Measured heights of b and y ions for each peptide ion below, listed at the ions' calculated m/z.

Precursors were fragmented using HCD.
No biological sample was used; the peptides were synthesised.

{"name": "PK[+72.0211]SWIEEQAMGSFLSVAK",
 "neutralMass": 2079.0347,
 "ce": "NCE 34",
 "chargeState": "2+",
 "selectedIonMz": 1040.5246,
 "masses": [147.113, 218.150, 298.176, 317.218, 385.208, 404.250, 517.334, 571.280, 571.287, 664.403, 684.372, 751.435, 808.456, 813.414, 939.497, 942.457, 1010.534, 1070.515, 1138.593, 1141.552, 1267.635, 1272.593, 1396.678, 1695.841, 1782.873],
 "heights": [1597, 2457, 10000, 894, 6245, 2294, 1505, 3464, 3464, 878, 1098, 1004, 2539, 1272, 2145, 559, 1790, 573, 1409, 737, 1545, 339, 2681, 651, 1423],
 "ann": ["y1", "y2", "b2", "y3", "b3", "y4", "y5", "b9^2", "b4", "y6", "b5", "y7", "y8", "b6", "y9", "b7", "y10", "b8", "y11", "b9", "y12", "b10", "y13", "y15", "y16"]}

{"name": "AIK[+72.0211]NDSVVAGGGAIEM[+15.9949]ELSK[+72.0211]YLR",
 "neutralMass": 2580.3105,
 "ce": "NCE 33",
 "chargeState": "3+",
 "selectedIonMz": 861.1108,
 "masses": [175.119, 185.128, 288.203, 385.245, 450.245, 451.266, 485.764, 514.275, 542.785, 564.292, 571.296, 614.314, 651.382, 701.346, 738.414, 749.385, 800.415, 806.406, 851.499, 899.483, 922.459, 980.541, 1127.577, 1212.622, 1256.619, 1369.703, 1682.842],
 "heights": [7383, 1775, 3762, 2686, 1398, 5439, 1007, 1548, 1024, 1151, 1205, 1180, 2998, 1098, 10000, 1041, 3069, 710, 5542, 1709, 868, 6177, 4465, 768, 8477, 2170, 839],
 "ann": ["y1", "b2", "y2", "b3", "b8^2", "y3", "b9^2", "b10^2", "b11^2", "y8^2", "b12^2", "b5", "y4", "b6", "y5", "y12^2", "b7", "y14^2", "y6", "b8", "b18^2", "y7", "y8", "b13", "y9", "y10", "y15"]}

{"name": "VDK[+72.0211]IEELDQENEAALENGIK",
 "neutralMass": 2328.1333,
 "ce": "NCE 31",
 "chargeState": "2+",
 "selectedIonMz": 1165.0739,
 "masses": [147.113, 215.103, 260.197, 317.218, 415.219, 431.261, 528.303, 560.304, 594.299, 657.345, 673.388, 744.425, 772.384, 786.388, 815.462, 885.426, 899.472, 944.505, 949.947, 1014.499, 1058.026, 1058.548, 1142.558, 1187.590, 1271.600, 1315.649, 1385.643, 1430.676, 1543.760, 1585.723, 1656.760, 1672.802, 1801.845, 1914.929],
 "heights": [786, 41, 263, 1022, 10000, 2358, 1924, 2115, 65, 1030, 2590, 1689, 140, 1243, 1771, 75, 1207, 518, 46, 243, 105, 1775, 182, 1807, 306, 933, 35, 2798, 1080, 14, 72, 1021, 1422, 61],
 "ann": ["y1", "b2", "y2", "y3", "b3", "y4", "b4", "y5", "y11^2", "b5", "y6", "y7", "y14^2", "b6", "y8", "b15^2", "b7", "y9", "b16^2", "b8", "y18^2", "y10", "b9", "y11", "b10", "y12", "b11", "y13", "y14", "b13", "b14", "y15", "y16", "y17"]}

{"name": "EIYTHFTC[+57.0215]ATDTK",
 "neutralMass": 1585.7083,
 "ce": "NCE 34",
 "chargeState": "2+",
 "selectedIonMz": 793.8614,
 "masses": [147.113, 243.134, 248.160, 363.187, 406.197, 464.235, 472.213, 507.245, 535.272, 540.743, 591.266, 644.304, 672.798, 695.303, 791.372, 796.351, 892.420, 943.419, 1052.451, 1080.478, 1123.488, 1181.526, 1224.535, 1339.562, 1344.589],
 "heights": [3059, 4343, 10000, 1691, 940, 1681, 230, 537, 1290, 3467, 1217, 1477, 1573, 2050, 1627, 5356, 897, 7642, 419, 5308, 513, 2993, 265, 1207, 2095],
 "ann": ["y1", "b2", "y2", "y3", "b3", "y4", "y8^2", "b4", "y5", "y9^2", "y10^2", "b5", "y11^2", "y6", "b6", "y7", "b7", "y8", "b8", "y9", "b9", "y10", "b10", "b11", "y11"]}

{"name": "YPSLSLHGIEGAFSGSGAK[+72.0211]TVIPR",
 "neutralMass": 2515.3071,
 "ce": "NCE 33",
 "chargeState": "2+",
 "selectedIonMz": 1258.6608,
 "masses": [175.119, 261.123, 272.172, 348.155, 385.256, 461.239, 484.324, 548.271, 585.372, 661.356, 785.488, 798.414, 855.436, 856.525, 913.547, 928.487, 968.520, 1000.579, 1028.545, 1057.600, 1128.603, 1144.632, 1177.129, 1225.621, 1291.700, 1362.738, 1372.690, 1419.759, 1548.802, 1661.886, 1718.907, 1855.966],
 "heights": [1930, 905, 5547, 784, 1599, 721, 778, 1160, 1242, 918, 677, 3357, 2605, 490, 1332, 3555, 2480, 575, 529, 2271, 1056, 3794, 1940, 1022, 3481, 1637, 654, 6313, 6367, 2140, 10000, 3560],
 "ann": ["y1", "b2", "y2", "b3", "y3", "b4", "y4", "b5", "y5", "b6", "y6", "b7", "b8", "y7", "y8", "y18^2", "b9", "y9", "y20^2", "y10", "y22^2", "y11", "y23^2", "b12", "y12", "y13", "b13", "y14", "y15", "y16", "y17", "y18"]}

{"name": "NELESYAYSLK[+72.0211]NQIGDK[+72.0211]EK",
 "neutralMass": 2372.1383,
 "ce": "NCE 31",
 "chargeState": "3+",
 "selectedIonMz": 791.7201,
 "masses": [147.113, 244.093, 276.155, 296.153, 357.177, 381.206, 476.271, 486.219, 502.256, 573.251, 591.298, 602.314, 648.320, 658.856, 685.827, 702.372, 736.315, 761.404, 807.352, 819.423, 863.420, 889.463, 891.931, 944.470, 949.444, 970.415, 1003.505, 1057.447, 1170.531, 1203.622, 1316.706, 1370.647, 1403.738, 1566.801, 1612.749, 1637.838, 1800.901],
 "heights": [1781, 6416, 1440, 33, 4661, 462, 2238, 1763, 60, 941, 1254, 329, 10000, 71, 64, 89, 457, 5923, 1605, 13, 78, 1383, 25, 17, 15, 394, 4929, 136, 357, 2937, 550, 81, 1010, 178, 104, 179, 36],
 "ann": ["y1", "b2", "y2", "y4^2", "b3", "y6^2", "y3", "b4", "y8^2", "b5", "y4", "y9^2", "y5", "y10^2", "b11^2", "y11^2", "b6", "y6", "b7", "y13^2", "b14^2", "y7", "b15^2", "y15^2", "b16^2", "b8", "y8", "b9", "b10", "y9", "y10", "b11", "y11", "y12", "b13", "y13", "y14"]}

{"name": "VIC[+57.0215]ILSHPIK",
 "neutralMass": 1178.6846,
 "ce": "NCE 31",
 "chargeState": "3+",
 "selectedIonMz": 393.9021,
 "masses": [147.113, 179.128, 213.160, 247.658, 260.197, 291.174, 347.716, 357.250, 373.190, 404.258, 412.228, 460.755, 484.273, 486.274, 494.309, 540.815, 581.341, 686.391, 694.425, 807.509, 823.449, 920.502, 967.539],
 "heights": [3462, 149, 2854, 110, 897, 286, 709, 6802, 678, 630, 29, 19, 5420, 100, 1370, 881, 4031, 30, 10000, 2986, 54, 10, 969],
 "ann": ["y1", "y3^2", "b2", "y4^2", "y2", "y5^2", "y6^2", "y3", "b3", "y7^2", "b7^2", "b8^2", "y8^2", "b4", "y4", "y9^2", "y5", "b6", "y6", "y7", "b7", "b8", "y8"]}

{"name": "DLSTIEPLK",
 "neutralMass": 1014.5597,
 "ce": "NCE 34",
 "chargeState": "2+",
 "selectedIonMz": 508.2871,
 "masses": [147.113, 229.118, 260.197, 300.192, 316.150, 350.716, 357.250, 417.198, 486.292, 599.376, 700.424, 787.456],
 "heights": [1744, 3191, 757, 64, 400, 52, 9546, 80, 1573, 1783, 2335, 10000],
 "ann": ["y1", "b2", "y2", "y5^2", "b3", "y6^2", "y3", "b4", "y4", "y5", "y6", "y7"]}

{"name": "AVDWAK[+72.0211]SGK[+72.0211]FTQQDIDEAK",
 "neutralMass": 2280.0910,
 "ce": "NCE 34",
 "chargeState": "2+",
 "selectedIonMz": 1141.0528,
 "masses": [147.113, 171.113, 218.150, 286.140, 347.193, 462.219, 472.219, 543.256, 575.304, 690.330, 818.389, 946.448, 1047.495, 1194.564, 1394.680, 1451.701, 1538.733, 1738.849, 1809.886],
 "heights": [2922, 3838, 5918, 10000, 1847, 7344, 4719, 5679, 4995, 6221, 5898, 2786, 9238, 8101, 2705, 7295, 9790, 2141, 1324],
 "ann": ["y1", "b2", "y2", "b3", "y3", "y4", "b4", "b5", "y5", "y6", "y7", "y8", "y9", "y10", "y11", "y12", "y13", "y14", "y15"]}

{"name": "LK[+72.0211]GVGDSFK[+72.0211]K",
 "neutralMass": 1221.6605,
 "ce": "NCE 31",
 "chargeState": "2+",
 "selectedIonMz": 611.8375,
 "masses": [147.113, 314.207, 347.229, 365.193, 371.229, 377.193, 470.297, 494.297, 555.295, 581.329, 642.346, 696.356, 753.378, 852.446, 909.468, 1076.562, 1109.584],
 "heights": [1815, 4563, 2095, 48, 2595, 42, 573, 572, 1820, 1886, 102, 446, 3801, 1115, 10000, 90, 1044],
 "ann": ["y1", "b2", "y2", "b7^2", "b3", "y6^2", "b4", "y3", "y9^2", "y4", "b6", "y5", "y6", "y7", "y8", "b9", "y9"]}

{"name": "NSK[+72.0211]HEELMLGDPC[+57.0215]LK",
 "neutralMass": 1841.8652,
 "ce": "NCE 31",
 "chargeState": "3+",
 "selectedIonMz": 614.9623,
 "masses": [147.113, 202.082, 260.197, 334.654, 345.168, 399.175, 402.198, 455.717, 521.237, 539.257, 577.779, 652.815, 668.300, 689.329, 797.342, 802.413, 910.427, 1041.467, 1154.551, 1326.599],
 "heights": [1649, 623, 996, 359, 85, 2111, 739, 1252, 506, 1080, 230, 165, 1472, 1548, 7842, 79, 10000, 4871, 36, 98],
 "ann": ["y1", "b2", "y2", "b5^2", "y6^2", "b6^2", "b3", "b7^2", "b8^2", "b4", "b9^2", "y11^2", "b5", "y6", "b6", "y7", "b7", "b8", "b9", "b11"]}

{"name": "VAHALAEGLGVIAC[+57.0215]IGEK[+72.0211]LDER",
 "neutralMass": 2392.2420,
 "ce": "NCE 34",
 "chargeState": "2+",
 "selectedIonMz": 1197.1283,
 "masses": [171.113, 175.119, 304.162, 308.172, 379.209, 419.188, 492.293, 532.273, 563.330, 692.373, 732.389, 749.394, 861.431, 862.478, 918.453, 919.500, 1018.568, 1031.537, 1131.652, 1202.689, 1531.778, 1701.884],
 "heights": [101, 2268, 8662, 10000, 8208, 941, 4563, 390, 3250, 2144, 1865, 2585, 338, 1088, 1873, 1671, 827, 1064, 414, 247, 1008, 1167],
 "ann": ["b2", "y1", "y2", "b3", "b4", "y3", "b5", "y4", "b6", "b7", "y5", "b8", "y6", "b9", "y7", "b10", "b11", "y8", "b12", "b13", "y13", "y15"]}